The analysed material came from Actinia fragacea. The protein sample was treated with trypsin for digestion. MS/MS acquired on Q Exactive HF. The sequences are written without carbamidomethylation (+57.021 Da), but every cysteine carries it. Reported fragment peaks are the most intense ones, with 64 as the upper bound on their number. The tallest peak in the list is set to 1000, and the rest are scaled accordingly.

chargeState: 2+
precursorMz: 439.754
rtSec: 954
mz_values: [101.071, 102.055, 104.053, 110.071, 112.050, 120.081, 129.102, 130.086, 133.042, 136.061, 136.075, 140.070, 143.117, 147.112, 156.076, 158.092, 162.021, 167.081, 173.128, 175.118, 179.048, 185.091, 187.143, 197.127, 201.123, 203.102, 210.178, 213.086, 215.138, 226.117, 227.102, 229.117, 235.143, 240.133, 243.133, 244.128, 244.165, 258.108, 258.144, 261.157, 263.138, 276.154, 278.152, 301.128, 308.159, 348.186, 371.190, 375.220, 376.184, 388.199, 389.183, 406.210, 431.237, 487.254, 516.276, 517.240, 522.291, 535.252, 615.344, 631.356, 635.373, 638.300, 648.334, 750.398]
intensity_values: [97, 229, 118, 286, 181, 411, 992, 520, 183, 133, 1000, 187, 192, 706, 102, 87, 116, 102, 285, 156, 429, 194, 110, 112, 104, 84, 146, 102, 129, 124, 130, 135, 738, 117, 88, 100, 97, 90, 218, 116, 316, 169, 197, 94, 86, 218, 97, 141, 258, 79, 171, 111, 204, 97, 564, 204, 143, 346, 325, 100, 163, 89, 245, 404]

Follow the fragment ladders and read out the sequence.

The neutral mass of the precursor (m/z 439.754, 2+) is 877.493 Da.

y ladder, read from the C-terminal end, beginning with water plus a proton (19.018):
y1 147.112: +128.094 = K
y3 375.220: +228.108 = possibly D + L/I, or E + V, or M + P
y4 522.291: +147.071 = F
y5 635.373: +113.082 = L/I
y6 750.398: +115.025 = D
From the end of the y ladder to the whole peptide (MH+): 128.10 = K

Combined: KDLF<gap 228.108>K. These steps give only the mass of each gap. L stands for leucine or isoleucine, which have the same mass.

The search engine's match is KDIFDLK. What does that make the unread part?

- DL: calculated 228.111, observed 228.108
Whole peptide: calculated 877.491 Da, measured 877.493.

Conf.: confident
Marked peaks:
- 120.081: immonium F
- 129.102: y1-H2O
- 130.086: y1-NH3
- 147.112: y1
- 226.117: b2-H2O
- 227.102: b2-NH3
- 244.128: b2
- 375.220: y3
- 376.184: internal DIF
- 431.237: precursor-NH3++
- 487.254: b4-NH3
- 522.291: y4
- 635.373: y5
- 750.398: y6